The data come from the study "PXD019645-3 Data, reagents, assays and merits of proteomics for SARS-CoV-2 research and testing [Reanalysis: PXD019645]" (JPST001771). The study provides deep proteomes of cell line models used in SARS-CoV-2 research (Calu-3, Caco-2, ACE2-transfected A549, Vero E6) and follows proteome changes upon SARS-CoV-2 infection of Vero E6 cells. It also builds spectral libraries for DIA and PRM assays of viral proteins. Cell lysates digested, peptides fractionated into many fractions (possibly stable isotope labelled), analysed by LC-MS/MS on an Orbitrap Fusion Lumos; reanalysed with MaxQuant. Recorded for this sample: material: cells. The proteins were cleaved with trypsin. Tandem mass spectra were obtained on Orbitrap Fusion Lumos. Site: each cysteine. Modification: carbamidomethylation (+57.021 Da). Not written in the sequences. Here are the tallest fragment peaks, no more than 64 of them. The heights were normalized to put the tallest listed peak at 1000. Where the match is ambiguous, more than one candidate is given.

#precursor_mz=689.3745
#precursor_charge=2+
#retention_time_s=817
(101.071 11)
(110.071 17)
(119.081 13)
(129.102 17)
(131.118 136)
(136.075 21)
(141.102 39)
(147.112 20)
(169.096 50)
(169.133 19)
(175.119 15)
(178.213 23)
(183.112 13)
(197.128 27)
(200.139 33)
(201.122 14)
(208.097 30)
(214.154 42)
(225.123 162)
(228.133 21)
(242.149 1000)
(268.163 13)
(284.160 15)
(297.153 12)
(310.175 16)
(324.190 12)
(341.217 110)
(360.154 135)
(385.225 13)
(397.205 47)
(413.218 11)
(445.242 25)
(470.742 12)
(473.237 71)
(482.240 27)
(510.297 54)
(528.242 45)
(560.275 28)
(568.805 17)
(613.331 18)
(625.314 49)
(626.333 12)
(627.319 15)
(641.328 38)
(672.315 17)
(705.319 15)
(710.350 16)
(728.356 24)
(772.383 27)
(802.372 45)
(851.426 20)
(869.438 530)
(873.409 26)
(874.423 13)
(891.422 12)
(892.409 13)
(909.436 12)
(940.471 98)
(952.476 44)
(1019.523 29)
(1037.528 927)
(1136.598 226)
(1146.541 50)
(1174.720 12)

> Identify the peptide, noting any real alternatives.
IQVPAPFDLSYK, high, 99%

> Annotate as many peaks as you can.
* 101.071 = Q immonium
* 129.102 = y1-18
* 136.075 = Y immonium
* 141.102 = internal PA-28
* 147.112 = y1
* 169.096 = internal PA
* 169.133 = internal VP-28
* 183.112 = internal LS-18
* 197.128 = internal VP
* 200.139 = internal QV-28
* 201.122 = internal LS
* 214.154 = a2
* 225.123 = b2-17
* 228.133 = internal QV
* 242.149 = b2
* 268.163 = internal VPA
* 310.175 = y2
* 324.190 = b3-17
* 341.217 = b3
* 360.154 = internal PFD
* 397.205 = y3
* 413.218 = internal PAPF
* 470.742 = y8(2+)
* 473.237 = internal PFDL
* 510.297 = y4
* 528.242 = internal PAPFD
* 568.805 = y10(2+)
* 625.314 = y5
* 641.328 = internal PAPFDL
* 772.383 = y6
* 851.426 = b8-17
* 869.438 = y7
* 940.471 = y8
* 1019.523 = y9-18
* 1037.528 = y9
* 1136.598 = y10